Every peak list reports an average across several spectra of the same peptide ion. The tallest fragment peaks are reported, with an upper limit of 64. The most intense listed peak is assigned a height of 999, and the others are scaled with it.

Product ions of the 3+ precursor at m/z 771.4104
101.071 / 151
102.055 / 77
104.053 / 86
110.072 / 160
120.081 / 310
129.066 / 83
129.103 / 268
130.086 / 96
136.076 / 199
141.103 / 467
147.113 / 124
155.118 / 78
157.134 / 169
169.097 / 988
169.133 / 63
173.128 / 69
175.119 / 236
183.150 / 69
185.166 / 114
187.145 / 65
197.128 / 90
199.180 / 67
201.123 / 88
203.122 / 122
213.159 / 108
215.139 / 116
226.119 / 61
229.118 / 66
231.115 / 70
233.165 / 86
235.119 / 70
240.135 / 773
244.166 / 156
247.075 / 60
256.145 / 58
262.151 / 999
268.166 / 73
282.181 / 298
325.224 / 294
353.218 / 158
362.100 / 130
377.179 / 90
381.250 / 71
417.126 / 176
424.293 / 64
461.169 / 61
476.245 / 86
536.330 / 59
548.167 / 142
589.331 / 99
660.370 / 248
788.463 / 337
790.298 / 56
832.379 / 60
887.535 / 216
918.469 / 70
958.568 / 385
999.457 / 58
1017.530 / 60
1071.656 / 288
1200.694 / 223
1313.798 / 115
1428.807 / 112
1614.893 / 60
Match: APAIVMDDADLELAVKAIVDSR (0.75); alternatively APAIVMDDADIELAVKAIVDSR (0.20)
Fragment assignments (first sequence):
101.071 / 151 unknown
102.055 / 77 Imm-E
104.053 / 86 Imm-M
110.072 / 160 unknown
120.081 / 310 unknown
129.066 / 83 unknown
129.103 / 268 unknown
130.086 / 96 unknown
136.076 / 199 unknown
141.103 / 467 a2
147.113 / 124 unknown
155.118 / 78 unknown
157.134 / 169 unknown
169.097 / 988 b2
169.133 / 63 unknown
173.128 / 69 unknown
175.119 / 236 y1
183.150 / 69 unknown
185.166 / 114 internal IV-CO
187.145 / 65 unknown
197.128 / 90 unknown
199.180 / 67 unknown
201.123 / 88 internal DL-CO
203.122 / 122 internal VM-CO
213.159 / 108 internal IV
215.139 / 116 unknown
226.119 / 61 unknown
229.118 / 66 internal DL
231.115 / 70 internal VM
233.165 / 86 unknown
235.119 / 70 unknown
240.135 / 773 b3
244.166 / 156 unknown
247.075 / 60 internal MD
256.145 / 58 unknown
262.151 / 999 y2
268.166 / 73 unknown
282.181 / 298 internal PAI
325.224 / 294 a4
353.218 / 158 b4
362.100 / 130 internal MDD
377.179 / 90 y3
381.250 / 71 internal PAIV
417.126 / 176 internal DDAD
424.293 / 64 unknown
461.169 / 61 internal VMDD
476.245 / 86 y4
536.330 / 59 y10++
548.167 / 142 unknown
589.331 / 99 y5
660.370 / 248 y6
788.463 / 337 y7
790.298 / 56 unknown
832.379 / 60 unknown
887.535 / 216 y8
918.469 / 70 unknown
958.568 / 385 y9
999.457 / 58 unknown
1017.530 / 60 b20-NH3++
1071.656 / 288 y10
1200.694 / 223 y11
1313.798 / 115 unknown
1428.807 / 112 y13
1614.893 / 60 unknown

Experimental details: The sample material stems from Escherichia coli. The experiment used HCD for fragmentation.